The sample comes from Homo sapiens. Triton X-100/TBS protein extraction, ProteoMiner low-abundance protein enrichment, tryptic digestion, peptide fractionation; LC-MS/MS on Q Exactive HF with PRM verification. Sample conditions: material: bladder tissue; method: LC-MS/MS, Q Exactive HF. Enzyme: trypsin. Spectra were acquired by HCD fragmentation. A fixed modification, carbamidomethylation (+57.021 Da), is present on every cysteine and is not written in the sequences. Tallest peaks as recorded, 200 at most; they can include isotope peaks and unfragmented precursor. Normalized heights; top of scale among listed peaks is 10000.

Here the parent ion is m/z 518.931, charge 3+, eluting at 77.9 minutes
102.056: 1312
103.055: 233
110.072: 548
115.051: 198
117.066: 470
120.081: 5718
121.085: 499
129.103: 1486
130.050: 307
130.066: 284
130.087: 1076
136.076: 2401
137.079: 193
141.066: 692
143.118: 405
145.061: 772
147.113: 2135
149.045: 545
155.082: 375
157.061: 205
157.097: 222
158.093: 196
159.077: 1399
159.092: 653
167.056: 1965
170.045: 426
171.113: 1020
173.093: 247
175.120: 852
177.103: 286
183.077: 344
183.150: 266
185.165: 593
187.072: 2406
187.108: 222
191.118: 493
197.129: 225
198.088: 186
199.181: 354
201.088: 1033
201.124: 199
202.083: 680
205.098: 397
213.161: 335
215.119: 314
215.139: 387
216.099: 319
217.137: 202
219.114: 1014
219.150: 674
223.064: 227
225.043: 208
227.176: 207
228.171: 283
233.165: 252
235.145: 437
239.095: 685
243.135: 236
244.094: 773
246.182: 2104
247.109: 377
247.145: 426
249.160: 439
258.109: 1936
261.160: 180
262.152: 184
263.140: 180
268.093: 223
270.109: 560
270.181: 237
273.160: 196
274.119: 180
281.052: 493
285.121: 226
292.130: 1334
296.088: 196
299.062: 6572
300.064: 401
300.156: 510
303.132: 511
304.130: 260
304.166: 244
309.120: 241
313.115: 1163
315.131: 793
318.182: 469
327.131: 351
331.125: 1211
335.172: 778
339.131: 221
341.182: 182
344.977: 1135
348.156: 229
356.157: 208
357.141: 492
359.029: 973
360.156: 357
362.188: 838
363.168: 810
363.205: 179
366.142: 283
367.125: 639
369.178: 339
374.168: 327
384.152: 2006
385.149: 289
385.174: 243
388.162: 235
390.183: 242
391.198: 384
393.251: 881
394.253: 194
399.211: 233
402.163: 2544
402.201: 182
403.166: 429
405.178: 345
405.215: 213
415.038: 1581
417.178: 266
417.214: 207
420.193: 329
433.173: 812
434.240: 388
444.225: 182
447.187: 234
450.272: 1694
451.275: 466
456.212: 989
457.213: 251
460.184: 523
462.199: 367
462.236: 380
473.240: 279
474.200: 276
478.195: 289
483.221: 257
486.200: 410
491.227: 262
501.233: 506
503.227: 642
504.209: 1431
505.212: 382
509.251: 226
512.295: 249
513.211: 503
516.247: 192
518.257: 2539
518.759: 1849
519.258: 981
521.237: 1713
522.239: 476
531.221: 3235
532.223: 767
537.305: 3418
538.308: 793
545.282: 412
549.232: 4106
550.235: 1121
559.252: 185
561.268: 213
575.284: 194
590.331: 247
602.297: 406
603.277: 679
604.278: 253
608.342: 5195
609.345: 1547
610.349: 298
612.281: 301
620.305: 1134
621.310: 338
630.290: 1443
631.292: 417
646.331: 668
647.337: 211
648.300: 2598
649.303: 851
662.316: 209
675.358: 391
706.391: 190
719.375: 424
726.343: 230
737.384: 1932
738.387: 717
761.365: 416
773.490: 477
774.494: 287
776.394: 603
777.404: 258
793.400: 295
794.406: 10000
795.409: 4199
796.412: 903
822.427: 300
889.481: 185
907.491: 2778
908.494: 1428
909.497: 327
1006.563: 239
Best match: SGGEAFVLGEASGFVK
Assignment confidence: near certain, 99%
Modifications: none
Formula: C70H107N17O23
Matched intensity: 64%
Cleavages seen: 14 of 15
Protein: Sorting nexin-18 (SNX18, Q96RF0)
Location: 238-253
Protein's organism: Homo sapiens
Neutral mass: 1553.771 Da
Residues the ladder does not order: S1-G2
Ions assigned: 102.056 is imm. E | 115.051 is internal-GG | 117.066 is a2 | 120.081 is imm. F | 121.085 is imm. F isotope | 129.103 is y1-H2O | 130.087 is y1-NH3 | 141.066 is internal-AS-H2O | 143.118 is internal-LG-CO | 145.061 is b2 | 147.113 is y1 | 159.077 is internal-AS | 171.113 is internal-LG | 173.093 is internal-EA-CO | 177.103 is internal-GF-CO | 183.077 is internal-EA-H2O | 185.165 is internal-VL-CO | 187.072 is internal-GE | 191.118 is internal-AF-CO | 197.129 is y3^2+ | 198.088 is internal-ASG-H2O | 201.088 is internal-EA | 202.083 is b3 | 205.098 is internal-GF | 213.161 is internal-VL | 216.099 is internal-ASG | 219.114 is internal-AF | 219.150 is internal-FV-CO | 228.171 is y2-H2O | 244.094 is internal-GGE | 246.182 is y2 | 247.145 is internal-FV | 258.109 is internal-GEA | 270.181 is internal-VLG | 274.119 is internal-SGF-H2O | 292.130 is internal-SGF | 300.156 is internal-LGE | 303.132 is a4 | 304.166 is internal-GFV | 313.115 is b4-H2O | 315.131 is internal-GGEA | 318.182 is internal-AFV | 331.125 is b4 | 348.156 is internal-EAF | 363.168 is internal-ASGF | 374.168 is a5 | 384.152 is b5-H2O | 391.198 is internal-SGFV | 393.251 is y3 | 394.253 is y3 isotope | 402.163 is b5 | 403.166 is b5 isotope | 405.178 is internal-GEAF | 450.272 is y4 | 451.275 is y4 isotope | 521.237 is a6 | 522.239 is a6 isotope | 531.221 is b6-H2O | 532.223 is b6-H2O isotope | 537.305 is y5 | 538.308 is y5 isotope | 549.232 is b6 | 550.235 is b6 isotope | 590.331 is y6-H2O | 608.342 is y6 | 609.345 is y6 isotope | 610.349 is y6 2nd isotope | 620.305 is a7 | 621.310 is a7 isotope | 630.290 is b7-H2O | 631.292 is b7-H2O isotope | 648.300 is b7 | 649.303 is b7 isotope | 719.375 is y7-H2O | 737.384 is y7 | 738.387 is y7 isotope | 776.394 is y8-H2O | 777.404 is y8-H2O isotope | 794.406 is y8 | 795.409 is y8 isotope | 796.412 is y8 2nd isotope | 889.481 is y9-H2O | 907.491 is y9 | 908.494 is y9 isotope | 909.497 is y9 2nd isotope | 1006.563 is y10